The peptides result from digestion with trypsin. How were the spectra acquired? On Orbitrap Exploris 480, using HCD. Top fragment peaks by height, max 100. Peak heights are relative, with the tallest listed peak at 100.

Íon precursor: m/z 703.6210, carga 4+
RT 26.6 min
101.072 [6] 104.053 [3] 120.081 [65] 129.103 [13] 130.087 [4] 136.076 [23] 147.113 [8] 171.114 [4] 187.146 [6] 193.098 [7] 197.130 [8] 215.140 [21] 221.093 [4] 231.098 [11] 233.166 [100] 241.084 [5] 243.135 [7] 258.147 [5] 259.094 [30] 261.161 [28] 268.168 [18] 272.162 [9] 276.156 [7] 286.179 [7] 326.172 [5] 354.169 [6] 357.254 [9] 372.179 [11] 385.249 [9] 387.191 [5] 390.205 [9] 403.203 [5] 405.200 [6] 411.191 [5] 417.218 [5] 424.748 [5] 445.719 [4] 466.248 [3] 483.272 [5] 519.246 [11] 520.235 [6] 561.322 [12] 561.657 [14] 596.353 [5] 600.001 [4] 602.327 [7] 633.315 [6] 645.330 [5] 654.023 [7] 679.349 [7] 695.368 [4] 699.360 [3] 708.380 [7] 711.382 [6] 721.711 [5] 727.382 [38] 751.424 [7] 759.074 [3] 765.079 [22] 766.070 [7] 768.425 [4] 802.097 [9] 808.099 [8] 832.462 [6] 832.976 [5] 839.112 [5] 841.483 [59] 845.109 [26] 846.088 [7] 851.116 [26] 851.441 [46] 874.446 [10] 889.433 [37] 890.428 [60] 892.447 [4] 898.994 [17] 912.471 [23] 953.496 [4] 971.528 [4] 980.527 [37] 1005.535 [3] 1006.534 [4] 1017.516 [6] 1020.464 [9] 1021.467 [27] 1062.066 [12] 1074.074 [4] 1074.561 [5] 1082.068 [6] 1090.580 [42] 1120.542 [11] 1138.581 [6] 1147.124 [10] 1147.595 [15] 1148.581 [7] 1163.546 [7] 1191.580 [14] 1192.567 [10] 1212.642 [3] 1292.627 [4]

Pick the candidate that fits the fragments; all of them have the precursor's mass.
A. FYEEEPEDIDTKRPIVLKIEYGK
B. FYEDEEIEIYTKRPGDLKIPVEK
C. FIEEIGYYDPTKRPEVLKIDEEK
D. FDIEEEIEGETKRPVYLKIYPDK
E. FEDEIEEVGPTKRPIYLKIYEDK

Option C. The matched b and y ions number 1 for A, 3 for B, 22 for C, 1 for D and 1 for E.

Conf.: almost certain, 99%
Interpreted peaks:
- a2+, 233.166
- immonium F, 120.081
- y14++, 841.483
- y18++, 1090.580
- y18+++, 727.382
- y16++, 980.527
- internal-EE, 259.094
- b2+, 261.161
- y21+++, 851.116
- immonium Y, 136.076
- y19+++, 765.079
- y15++, 898.994
- y14+++ 13C, 561.657
- y1-H2O+, 129.103
- y14+++, 561.322
- y17++, 1062.066
- internal-IEE, 372.179
- internal-EE-CO, 231.098
- b4+, 519.246
- y19++, 1147.124
- b3+, 390.205
- y20+++, 808.099
- y1+, 147.113
- internal-IE, 243.135
- internal-GY-CO, 193.098
- b21+++, 846.088
- y16+++, 654.023
- y2+, 276.156
- y17+++, 708.380
- y4+, 520.235
- y14-H2O++, 832.462
- y19-NH3++, 1138.581
- y5+, 633.315
- y3+, 405.200
- b17-NH3++, 1017.516
- y18-NH3++, 1082.068
- internal-IEE-H2O, 354.169
- internal-EE-H2O, 241.084
- y3-H2O+, 387.191
- internal-PEV, 326.172
- y2-H2O+, 258.147
- y14-NH3++, 832.976
- y1-NH3+, 130.087
- y16-H2O++, 971.528
- internal-GY, 221.093
- internal-IG, 171.114
- prec-NH3++++, 699.360
Probably mixed in: ITAVMPYYGYAR [z=2] - b2+ 215.140, b3+ 286.179, b4+ 385.249, y4+ 466.248, y8+ 1020.464